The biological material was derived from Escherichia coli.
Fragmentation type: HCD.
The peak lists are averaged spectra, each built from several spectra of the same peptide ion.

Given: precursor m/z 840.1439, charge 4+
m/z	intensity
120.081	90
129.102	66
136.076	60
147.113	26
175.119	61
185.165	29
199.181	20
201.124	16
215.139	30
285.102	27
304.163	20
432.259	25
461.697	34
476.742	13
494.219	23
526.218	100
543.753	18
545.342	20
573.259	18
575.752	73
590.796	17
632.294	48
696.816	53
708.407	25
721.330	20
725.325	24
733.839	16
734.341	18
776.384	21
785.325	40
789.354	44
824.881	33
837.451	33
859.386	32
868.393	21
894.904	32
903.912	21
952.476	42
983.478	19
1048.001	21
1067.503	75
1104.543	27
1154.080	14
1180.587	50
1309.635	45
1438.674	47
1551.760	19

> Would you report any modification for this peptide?
Yes, modified as follows: oxidation on M2.

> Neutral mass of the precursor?
The neutral mass is 3356.546 Da, from (m/z − 1.00728) × 4.

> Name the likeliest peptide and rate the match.
HM(+15.99)TADAAAHEVIEGQASALEELDDEYLKER, confident

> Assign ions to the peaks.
[(526.218, "b10 2+"), (1067.503, "y8"), (575.752, "b11 2+"), (175.119, "y1"), (136.076, "Imm-Y"), (696.816, "b13 2+"), (1180.587, "y9"), (632.294, "b12 2+"), (1438.674, "y11"), (1309.635, "y10"), (789.354, "b15 2+"), (952.476, "y7"), (785.325, "b8"), (461.697, "b9 2+"), (824.881, "b16 2+"), (837.451, "y6"), (894.904, "b18-H2O 2+"), (859.386, "b17-H2O 2+"), (285.102, "b2"), (1104.543, "y19 2+"), (708.407, "y5"), (432.259, "y3"), (725.325, "b14 2+"), (903.912, "b18 2+"), (776.384, "y12 2+"), (868.393, "b17 2+"), (1048.001, "y18 2+"), (304.163, "y2"), (545.342, "y4"), (721.330, "b8-CH4SO"), (983.478, "y17 2+"), (1551.760, "y12"), (590.796, "y9 2+"), (1154.080, "y20 2+"), (476.742, "y7 2+")]

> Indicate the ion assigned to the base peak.
Assignment for m/z 526.218: b10 2+, i.e. the first 10 residues (HMTADAAAHE), charge 2+.